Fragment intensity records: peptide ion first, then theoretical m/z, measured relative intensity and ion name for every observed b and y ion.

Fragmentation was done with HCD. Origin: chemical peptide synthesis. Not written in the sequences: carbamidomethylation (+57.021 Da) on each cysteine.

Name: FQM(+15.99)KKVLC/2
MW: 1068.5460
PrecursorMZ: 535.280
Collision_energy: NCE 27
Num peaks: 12
179.048 100 y_1
276.134 56 b_2
292.133 46 y_2
397.717 8 y_6++
446.260 43 b_7++
461.746 22 y_7++
519.296 11 y_4
647.391 23 y_5
679.360 14 b_5
778.428 20 b_6
794.426 52 y_6
891.512 49 b_7

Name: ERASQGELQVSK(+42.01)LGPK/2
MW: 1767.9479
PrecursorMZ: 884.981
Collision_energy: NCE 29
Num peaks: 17
147.113 4 y_1
244.166 57 y_2
301.187 100 y_3
414.271 39 y_4
584.377 7 y_5
671.409 28 y_6
758.343 15 b_7
770.477 8 y_7
820.460 22 y_15++
871.427 5 b_8
999.485 15 b_9
1011.620 5 y_9
1098.554 17 b_10
1185.586 7 b_11
1355.691 28 b_12
1468.775 30 b_13
1525.797 34 b_14

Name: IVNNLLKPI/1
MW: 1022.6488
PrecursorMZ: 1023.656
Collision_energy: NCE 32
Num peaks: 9
213.160 17 b_2
229.155 30 y_2
327.203 24 b_3
357.250 26 y_3
441.246 87 b_4
470.334 5 y_4
554.330 100 b_5
667.414 17 b_6
892.561 5 b_8

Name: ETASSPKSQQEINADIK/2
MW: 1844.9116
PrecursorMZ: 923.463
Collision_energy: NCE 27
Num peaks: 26
147.113 36 y_1
231.098 8 b_2
260.197 100 y_2
375.224 24 y_3
446.261 20 y_4
476.199 7 b_5
560.304 35 y_5
673.388 21 y_6
685.867 54 y_12++
701.346 10 b_7
729.383 25 y_13++
736.355 8 b_14++
772.899 15 y_14++
793.868 11 b_15++
802.430 16 y_7
808.418 20 y_15++
850.410 8 b_16++
858.942 21 y_16++
930.489 8 y_8
1058.548 10 y_9
1145.580 52 y_10
1173.538 21 b_11
1286.622 16 b_12
1370.727 58 y_12
1400.665 9 b_13
1586.729 47 b_15

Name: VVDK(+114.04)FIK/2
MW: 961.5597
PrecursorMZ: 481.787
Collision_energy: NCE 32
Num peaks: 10
147.113 17 y_1
199.144 18 b_2
260.197 7 y_2
314.171 2 b_3
407.265 16 y_3
432.253 3 y_6++
649.403 16 y_4
703.377 2 b_5
764.430 100 y_5
863.499 38 y_6

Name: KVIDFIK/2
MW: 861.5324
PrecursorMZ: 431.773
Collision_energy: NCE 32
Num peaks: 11
147.113 100 y_1
228.171 11 b_2
260.197 45 y_2
341.255 9 b_3
407.265 55 y_3
456.282 18 b_4
522.292 36 y_4
603.350 23 b_5
635.376 93 y_5
716.434 5 b_6
734.445 70 y_6

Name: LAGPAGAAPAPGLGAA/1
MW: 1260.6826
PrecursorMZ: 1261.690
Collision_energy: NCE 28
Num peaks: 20
339.203 2 b_4
410.240 3 b_5
467.261 6 b_6
485.272 95 y_6
538.298 13 b_7
556.309 5 y_7
609.336 31 b_8
653.362 100 y_8
706.388 10 b_9
724.399 30 y_9
777.425 41 b_10
795.436 2 y_10
852.457 4 y_11
874.478 1 b_11
931.500 3 b_12
1020.547 5 y_13
1044.584 10 b_13
1077.569 14 y_14
1101.605 3 b_14
1172.642 6 b_15

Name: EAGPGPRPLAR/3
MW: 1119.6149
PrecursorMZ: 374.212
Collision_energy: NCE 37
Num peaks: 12
175.119 31 y_1
201.087 1 b_2
228.650 2 y_4++
246.156 4 y_2
306.701 1 y_5++
355.227 28 y_6++
359.240 4 y_3
383.738 100 y_7++
432.264 32 y_8++
456.293 49 y_4
460.775 43 y_9++
496.293 10 y_10++